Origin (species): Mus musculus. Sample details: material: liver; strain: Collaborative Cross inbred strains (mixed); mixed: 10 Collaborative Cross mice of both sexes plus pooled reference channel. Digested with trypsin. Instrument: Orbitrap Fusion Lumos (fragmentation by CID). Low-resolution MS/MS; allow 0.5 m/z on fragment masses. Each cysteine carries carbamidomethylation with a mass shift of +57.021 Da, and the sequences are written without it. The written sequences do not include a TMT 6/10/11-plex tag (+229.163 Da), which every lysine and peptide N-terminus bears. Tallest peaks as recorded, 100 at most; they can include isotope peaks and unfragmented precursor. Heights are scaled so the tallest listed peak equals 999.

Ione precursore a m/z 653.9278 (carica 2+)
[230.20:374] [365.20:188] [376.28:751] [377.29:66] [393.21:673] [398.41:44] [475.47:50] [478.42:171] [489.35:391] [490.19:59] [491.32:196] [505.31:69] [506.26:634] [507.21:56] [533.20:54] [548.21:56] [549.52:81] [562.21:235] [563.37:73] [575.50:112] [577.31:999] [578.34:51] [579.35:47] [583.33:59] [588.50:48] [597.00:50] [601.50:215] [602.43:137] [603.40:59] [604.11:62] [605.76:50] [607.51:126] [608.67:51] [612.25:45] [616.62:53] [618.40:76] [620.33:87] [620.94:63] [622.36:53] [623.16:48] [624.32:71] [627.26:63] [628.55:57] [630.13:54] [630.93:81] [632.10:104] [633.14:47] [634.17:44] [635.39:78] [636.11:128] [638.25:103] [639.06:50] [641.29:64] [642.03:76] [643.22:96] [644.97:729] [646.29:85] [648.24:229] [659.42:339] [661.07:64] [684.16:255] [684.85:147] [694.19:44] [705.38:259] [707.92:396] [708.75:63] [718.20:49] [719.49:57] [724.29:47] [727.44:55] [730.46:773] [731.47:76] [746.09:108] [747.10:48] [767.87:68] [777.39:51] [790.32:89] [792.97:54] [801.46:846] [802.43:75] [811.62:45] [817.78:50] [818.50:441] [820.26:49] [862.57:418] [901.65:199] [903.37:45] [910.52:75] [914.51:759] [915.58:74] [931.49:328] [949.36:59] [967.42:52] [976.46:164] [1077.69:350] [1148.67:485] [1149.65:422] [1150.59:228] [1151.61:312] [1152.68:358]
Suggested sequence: FISQLLK, probability 0.98
Mass error: -1.2 ppm
Explained intensity: 38%
Backbone bonds with an ion: 4 of 6
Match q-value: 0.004
From protein: Serine/threonine-protein phosphatase 6 regulatory subunit 2 (Ppp6r2, Q8R3Q2)
Position in protein: 149-155
Protein's organism: Mus musculus
Precursor neutral mass: 1305.841 Da
Order not shown by the fragments: F1-S3
Assignments:
376.28 y1+ +K
489.35 y2+ +L
602.43 y3+ +L
730.46 y4+ +Q
577.31 b3+ +FIS
705.38 b4+ +Q
818.50 b5+ +L
931.49 b6+ +L
801.46 b5-NH3+
914.51 b6-NH3+
644.97 precursor-H2O++
578.34 b3+ isotope
603.40 y3+ isotope
731.47 y4+ isotope
802.43 b5-NH3+ isotope
915.58 b6-NH3+ isotope